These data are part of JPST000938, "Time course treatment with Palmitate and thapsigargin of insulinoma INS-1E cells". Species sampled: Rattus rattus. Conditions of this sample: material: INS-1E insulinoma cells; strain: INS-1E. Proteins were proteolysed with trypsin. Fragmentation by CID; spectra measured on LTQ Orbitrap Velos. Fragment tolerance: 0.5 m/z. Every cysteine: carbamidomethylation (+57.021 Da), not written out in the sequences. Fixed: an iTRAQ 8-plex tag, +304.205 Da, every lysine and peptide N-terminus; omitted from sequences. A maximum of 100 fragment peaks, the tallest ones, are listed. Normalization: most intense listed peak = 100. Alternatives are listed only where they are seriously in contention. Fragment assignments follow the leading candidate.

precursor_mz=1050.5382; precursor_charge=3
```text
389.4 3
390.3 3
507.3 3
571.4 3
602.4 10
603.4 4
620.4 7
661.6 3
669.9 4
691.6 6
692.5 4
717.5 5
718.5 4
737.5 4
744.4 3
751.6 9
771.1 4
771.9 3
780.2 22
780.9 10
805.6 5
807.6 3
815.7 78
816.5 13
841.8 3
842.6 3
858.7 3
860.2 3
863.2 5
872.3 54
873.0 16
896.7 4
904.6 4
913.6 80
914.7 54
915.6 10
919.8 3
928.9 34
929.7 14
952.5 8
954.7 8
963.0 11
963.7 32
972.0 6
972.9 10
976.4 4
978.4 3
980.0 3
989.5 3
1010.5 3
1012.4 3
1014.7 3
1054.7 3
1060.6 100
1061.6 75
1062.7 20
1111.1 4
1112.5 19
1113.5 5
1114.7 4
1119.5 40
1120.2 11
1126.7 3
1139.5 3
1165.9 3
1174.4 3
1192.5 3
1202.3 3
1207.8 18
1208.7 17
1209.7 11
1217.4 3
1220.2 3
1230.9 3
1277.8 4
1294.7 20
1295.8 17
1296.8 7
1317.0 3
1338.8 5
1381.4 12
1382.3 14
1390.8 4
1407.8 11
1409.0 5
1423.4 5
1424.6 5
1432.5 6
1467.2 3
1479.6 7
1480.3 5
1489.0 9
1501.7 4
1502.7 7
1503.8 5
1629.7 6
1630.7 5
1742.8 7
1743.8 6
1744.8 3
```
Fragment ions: y3 at 389.4 | b2 at 507.3 | y5 at 602.4 | y5 iso1 at 603.4 | b3 at 620.4 | b4 at 691.6 | b4 iso1 at 692.5 | y6 at 717.5 | b10(2+) at 751.6 | b11(2+) at 780.2 | b5 at 805.6 | b12(2+) at 815.7 | y7 at 816.5 | b13(2+) at 872.3 | y8 at 913.6 | y8 iso1 at 914.7 | b14(2+) at 928.9 | b6 at 952.5 | b15-18(2+) at 963.0 | b15(2+) at 972.0 | y9 at 1060.6 | y9 iso1 at 1061.6 | b7 at 1112.5 | b7 iso1 at 1113.5 | b17(2+) at 1119.5 | y10 at 1207.8 | y10 iso1 at 1208.7 | y11 at 1294.7 | y11 iso1 at 1295.8 | b9 at 1338.8 | b22(2+) at 1381.4 | y12 at 1407.8 | y12 iso1 at 1409.0 | b10 at 1501.7 | b12 at 1629.7 | b12 iso1 at 1630.7 | b13 at 1742.8 | b13 iso1 at 1743.8
Assignment: TTIANM[Oxidation]CPEYGAILSFFPVDNVTLR - 99%
Theoretical neutral mass: 3148.5880 Da | Mass error: +1.5 ppm | Matched intensity: 69% | Cleavages seen: 19 of 24 | Protein: Iron-responsive element-binding protein 2 (Ireb2, Q62751) | Protein positions: 370-394 | Observed mass: 3148.593 Da